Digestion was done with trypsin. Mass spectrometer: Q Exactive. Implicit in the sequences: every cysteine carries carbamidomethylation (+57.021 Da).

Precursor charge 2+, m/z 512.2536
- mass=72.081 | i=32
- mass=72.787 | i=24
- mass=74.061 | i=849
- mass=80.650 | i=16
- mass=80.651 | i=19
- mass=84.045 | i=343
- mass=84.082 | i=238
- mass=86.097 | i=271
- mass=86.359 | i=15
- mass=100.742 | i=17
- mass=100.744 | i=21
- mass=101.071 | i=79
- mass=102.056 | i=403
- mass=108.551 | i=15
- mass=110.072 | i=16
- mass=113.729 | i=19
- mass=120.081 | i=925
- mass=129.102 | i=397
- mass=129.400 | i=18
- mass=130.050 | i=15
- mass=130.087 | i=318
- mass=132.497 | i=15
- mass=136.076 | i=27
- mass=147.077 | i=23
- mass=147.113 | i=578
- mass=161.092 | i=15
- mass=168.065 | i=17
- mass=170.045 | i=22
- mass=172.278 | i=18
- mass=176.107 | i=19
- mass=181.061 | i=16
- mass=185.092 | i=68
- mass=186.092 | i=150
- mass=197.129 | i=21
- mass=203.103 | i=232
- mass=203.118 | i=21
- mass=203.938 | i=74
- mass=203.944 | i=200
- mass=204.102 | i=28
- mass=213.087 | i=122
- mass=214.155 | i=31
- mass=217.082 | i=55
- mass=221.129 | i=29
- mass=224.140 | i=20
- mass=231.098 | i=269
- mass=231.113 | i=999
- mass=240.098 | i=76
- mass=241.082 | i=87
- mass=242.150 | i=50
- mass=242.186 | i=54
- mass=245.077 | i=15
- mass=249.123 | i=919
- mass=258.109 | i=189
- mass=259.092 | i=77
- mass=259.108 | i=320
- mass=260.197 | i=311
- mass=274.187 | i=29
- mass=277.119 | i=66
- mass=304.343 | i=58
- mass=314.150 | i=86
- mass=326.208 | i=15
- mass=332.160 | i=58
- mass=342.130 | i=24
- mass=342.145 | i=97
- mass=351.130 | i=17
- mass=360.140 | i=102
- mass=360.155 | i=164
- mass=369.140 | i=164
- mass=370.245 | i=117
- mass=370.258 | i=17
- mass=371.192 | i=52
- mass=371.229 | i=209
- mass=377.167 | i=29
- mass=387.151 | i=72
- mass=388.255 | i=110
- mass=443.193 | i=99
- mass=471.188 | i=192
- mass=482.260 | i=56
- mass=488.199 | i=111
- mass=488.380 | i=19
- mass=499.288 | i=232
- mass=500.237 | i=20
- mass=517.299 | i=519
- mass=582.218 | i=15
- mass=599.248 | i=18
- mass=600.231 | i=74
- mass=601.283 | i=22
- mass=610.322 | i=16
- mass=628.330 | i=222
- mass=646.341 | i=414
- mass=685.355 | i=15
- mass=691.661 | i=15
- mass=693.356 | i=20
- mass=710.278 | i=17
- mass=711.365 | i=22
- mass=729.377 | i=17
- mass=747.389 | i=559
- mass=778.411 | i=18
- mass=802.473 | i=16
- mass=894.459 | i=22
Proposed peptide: EFTEEQLK - confident
Modified residues: none; Precursor mass error: +0.6 ppm; Share of listed intensity explained: 77%; Backbone bonds with an ion: 7 of 7; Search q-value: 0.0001; Measured neutral mass: 1022.493 Da
Fragment assignments: 120.081 imm F, 249.123 a2, 74.061 imm T, 147.113 y1, 747.389 y6, 517.299 y4, 646.341 y5, 102.056 a1, 129.102 y1-H2O, 84.045 imm E-H2O, 259.108 b2-H2O, 130.087 y1-NH3, 260.197 y2, 86.097 imm L/I, 231.098 int(TE), 84.082 imm K-NH3, 203.103 int(TE-CO), 499.288 y4-H2O, 628.330 y5-H2O, 371.229 y3-NH3, 258.109 int(EQ), 369.140 int(EEQ-H2O), 360.155 b3-H2O, 213.087 int(TE-H2O), 370.245 y3-H2O, 488.199 int(TEEQ), 388.255 y3, 360.140 int(TEE), 241.082 int(EE-H2O), 101.071 imm Q, 259.092 int(EE), 240.098 int(EQ-H2O), 387.151 int(EEQ), 277.119 b2, 242.186 y2-H2O, 371.192 int(EQL), 242.150 int(QL), 214.155 int(QL-CO), 342.130 int(TEE-H2O), 894.459 y7, 500.237 int(EEQL), 729.377 y6-H2O